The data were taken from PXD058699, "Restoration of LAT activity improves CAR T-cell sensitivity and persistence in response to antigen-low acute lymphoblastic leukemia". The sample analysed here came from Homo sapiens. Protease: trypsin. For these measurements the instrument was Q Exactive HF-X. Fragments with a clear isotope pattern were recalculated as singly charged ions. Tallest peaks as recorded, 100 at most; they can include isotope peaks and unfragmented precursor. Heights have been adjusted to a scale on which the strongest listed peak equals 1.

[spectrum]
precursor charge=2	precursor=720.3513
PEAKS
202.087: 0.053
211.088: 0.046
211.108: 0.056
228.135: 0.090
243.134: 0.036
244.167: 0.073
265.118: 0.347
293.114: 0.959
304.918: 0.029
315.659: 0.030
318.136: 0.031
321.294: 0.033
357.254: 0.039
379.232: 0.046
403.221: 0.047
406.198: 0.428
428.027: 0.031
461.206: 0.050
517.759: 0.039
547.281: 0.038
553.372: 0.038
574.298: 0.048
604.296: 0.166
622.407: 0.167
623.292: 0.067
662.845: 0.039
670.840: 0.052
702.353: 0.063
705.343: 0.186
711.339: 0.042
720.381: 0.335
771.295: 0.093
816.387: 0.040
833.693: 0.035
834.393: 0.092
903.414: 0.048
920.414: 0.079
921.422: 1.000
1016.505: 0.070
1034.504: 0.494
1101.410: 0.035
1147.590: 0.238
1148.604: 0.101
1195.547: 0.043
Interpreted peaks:
403.221 y3 +HDK(+4)
547.281 y5 +GS
604.296 y6 +G
705.343 y7 +T
834.393 y8 +E
921.422 y9 +S
461.206 y9 2+
1034.504 y10 +I
517.759 y10 2+
1147.590 y11 +L
574.298 y11 2+
293.114 b2 +YE
406.198 b3 +L
816.387 y8-H2O
903.414 y9-H2O
1016.505 y10-H2O
265.118 a2
711.339 p-H2O 2+
243.134 internal EL
Call: YELISETGGSHDK(+4) (almost certain, 99%)
Mods: a SILAC label on K13
Elemental formula: C61H90[2H]4N16O24
Error: +0.2 ppm
Matched intensity: 72%
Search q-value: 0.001
Precursor neutral mass: 1438.688 Da
Stretches of unproven order: Y1-E2, G9-S10, H11-K13